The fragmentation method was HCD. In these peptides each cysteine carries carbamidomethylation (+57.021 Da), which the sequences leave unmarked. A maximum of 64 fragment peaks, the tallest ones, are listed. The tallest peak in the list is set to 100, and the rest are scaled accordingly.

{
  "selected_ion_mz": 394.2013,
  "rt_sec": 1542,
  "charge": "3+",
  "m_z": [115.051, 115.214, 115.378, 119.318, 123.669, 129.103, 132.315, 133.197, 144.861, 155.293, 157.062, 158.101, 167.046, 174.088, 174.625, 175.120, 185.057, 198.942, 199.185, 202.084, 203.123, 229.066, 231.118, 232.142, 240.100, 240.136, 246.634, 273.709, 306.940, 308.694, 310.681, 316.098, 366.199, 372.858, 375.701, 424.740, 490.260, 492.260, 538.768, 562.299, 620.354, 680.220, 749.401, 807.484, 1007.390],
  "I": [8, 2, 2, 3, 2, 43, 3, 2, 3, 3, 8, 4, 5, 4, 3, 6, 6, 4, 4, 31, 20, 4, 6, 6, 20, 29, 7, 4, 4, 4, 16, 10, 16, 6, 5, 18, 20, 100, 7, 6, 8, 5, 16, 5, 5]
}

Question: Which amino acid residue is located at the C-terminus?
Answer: It is arginine (R).

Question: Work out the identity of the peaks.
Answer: 175.120 is y1, 232.142 is y2, 492.260 is y4, 246.634 is y4++, 620.354 is y5, 310.681 is y5++, 749.401 is y6, 424.740 is y7++, 490.260 is y8++, 202.084 is b2, 366.199 is y6-H2O++, 538.768 is y9-NH3++, 185.057 is b2-NH3, 316.098 is b3-NH3, 174.088 is a2, 203.123 is int. MV-CO, 231.118 is int. MV

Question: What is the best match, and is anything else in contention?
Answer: {"SNMVEKPYGR": 0.99}